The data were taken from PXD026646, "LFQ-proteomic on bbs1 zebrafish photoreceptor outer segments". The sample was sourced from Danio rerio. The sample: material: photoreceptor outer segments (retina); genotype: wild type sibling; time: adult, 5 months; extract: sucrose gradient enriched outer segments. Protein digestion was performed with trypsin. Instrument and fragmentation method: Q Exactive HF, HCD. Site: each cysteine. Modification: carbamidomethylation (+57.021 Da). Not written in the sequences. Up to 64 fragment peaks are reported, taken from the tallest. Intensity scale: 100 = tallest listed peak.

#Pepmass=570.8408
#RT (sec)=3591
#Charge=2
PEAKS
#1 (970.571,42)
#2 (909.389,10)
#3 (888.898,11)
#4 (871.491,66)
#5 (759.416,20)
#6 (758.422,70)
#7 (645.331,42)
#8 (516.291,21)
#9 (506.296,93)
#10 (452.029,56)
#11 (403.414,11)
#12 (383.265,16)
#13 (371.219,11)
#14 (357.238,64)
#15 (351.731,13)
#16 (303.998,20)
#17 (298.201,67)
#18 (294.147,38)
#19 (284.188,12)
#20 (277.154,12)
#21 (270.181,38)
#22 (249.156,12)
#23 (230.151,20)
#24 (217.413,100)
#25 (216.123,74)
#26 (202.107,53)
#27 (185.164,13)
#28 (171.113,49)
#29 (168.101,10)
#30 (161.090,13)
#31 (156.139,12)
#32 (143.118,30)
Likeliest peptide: AVVLLENVQR [high, 99%]
Chemical formula: C50H89N15O15
Error: +0.7 ppm
Source protein: Long-chain-fatty-acid--CoA ligase 6 (acsl6, A0AC58IBQ5)
Residues: 230-239
Observed mass: 1139.667 Da
Order not shown by the fragments: A1-V2, N7-R10
Annotated peaks:
y4: 516.291
y5: 645.331
y6: 758.422
y7: 871.491
y8: 970.571
b2: 171.113
b3: 270.181
b4: 383.265
a2: 143.118